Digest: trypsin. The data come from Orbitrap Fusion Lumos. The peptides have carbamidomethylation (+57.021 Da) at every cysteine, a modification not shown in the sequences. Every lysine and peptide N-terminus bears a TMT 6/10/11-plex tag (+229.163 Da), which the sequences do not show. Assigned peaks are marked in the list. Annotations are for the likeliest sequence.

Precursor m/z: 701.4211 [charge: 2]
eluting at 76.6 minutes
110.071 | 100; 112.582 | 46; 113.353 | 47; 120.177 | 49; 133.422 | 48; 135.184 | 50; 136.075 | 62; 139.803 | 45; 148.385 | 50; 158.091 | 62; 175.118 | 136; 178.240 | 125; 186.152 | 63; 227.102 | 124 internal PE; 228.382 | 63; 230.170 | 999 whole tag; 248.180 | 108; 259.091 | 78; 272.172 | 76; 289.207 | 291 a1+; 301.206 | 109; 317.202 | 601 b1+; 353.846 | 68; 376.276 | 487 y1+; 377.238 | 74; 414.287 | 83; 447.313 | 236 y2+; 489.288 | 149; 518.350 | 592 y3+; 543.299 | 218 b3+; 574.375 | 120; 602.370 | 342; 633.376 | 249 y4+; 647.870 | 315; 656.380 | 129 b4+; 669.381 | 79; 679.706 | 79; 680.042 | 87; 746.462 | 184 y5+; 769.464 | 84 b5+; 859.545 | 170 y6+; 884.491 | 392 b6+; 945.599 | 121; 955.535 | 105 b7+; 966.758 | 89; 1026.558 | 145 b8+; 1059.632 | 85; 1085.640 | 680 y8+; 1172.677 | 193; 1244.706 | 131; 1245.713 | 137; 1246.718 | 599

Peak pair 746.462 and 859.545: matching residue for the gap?
The distance between the peaks is 113.083, which fits the residue mass of leucine or isoleucine (L/I), 113.084.

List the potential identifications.
SPELLDAAK [0.99]

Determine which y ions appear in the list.
y1, y2, y3, y4, y5, y6 and y8.

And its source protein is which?
N-acylglucosamine 2-epimerase (RENBP, A0ABI7VT83), residues 109 to 117.